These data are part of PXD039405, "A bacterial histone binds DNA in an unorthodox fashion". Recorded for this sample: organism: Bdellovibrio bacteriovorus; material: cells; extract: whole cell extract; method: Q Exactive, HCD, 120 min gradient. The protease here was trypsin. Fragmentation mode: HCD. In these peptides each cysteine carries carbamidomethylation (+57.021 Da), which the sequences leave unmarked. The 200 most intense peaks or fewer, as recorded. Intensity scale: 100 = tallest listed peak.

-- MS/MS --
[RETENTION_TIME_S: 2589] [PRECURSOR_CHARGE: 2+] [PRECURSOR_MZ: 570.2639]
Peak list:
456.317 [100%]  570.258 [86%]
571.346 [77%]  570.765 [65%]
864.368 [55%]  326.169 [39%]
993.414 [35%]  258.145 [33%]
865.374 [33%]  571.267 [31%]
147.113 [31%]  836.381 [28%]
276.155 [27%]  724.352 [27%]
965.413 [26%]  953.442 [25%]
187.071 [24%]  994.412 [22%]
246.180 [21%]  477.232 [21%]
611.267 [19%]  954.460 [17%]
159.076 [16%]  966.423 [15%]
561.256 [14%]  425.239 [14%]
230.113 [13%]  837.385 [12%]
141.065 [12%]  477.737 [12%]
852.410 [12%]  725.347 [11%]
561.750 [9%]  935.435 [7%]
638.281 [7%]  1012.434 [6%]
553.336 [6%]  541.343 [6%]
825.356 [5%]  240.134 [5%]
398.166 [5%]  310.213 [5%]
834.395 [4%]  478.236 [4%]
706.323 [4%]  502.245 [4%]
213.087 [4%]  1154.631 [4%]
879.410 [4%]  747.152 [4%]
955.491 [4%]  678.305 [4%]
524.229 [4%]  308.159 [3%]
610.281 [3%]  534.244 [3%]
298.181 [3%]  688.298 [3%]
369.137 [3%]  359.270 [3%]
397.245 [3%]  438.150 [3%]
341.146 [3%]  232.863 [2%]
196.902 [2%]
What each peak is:
y1	147.113
y2	276.155
y4	524.229
y5	611.267
y6	724.352
y7	852.410
y8	953.442
y8^2	477.232
b2	187.071
b8	864.368
b9	993.414
y2-H2O	258.145
y7-H2O	834.395
y8-H2O	935.435
b4-H2O	398.166
a2	159.076
a8	836.381
a9	965.413
precursor-H2O^2	561.256
precursor-NH3^2	561.750
int(TQ)	230.113
y8^2 iso1	477.737
y8^2 iso2	478.236
a8 iso1	837.385
b8 iso1	865.374
a9 iso1	966.423
b9 iso1	994.412
Possible peptides:
1. GETQLSPEEK, carrying a sodium ion in place of a proton (+21.982 Da) at an undetermined site - fairly high, 90%
Organism: Bdellovibrio bacteriovorus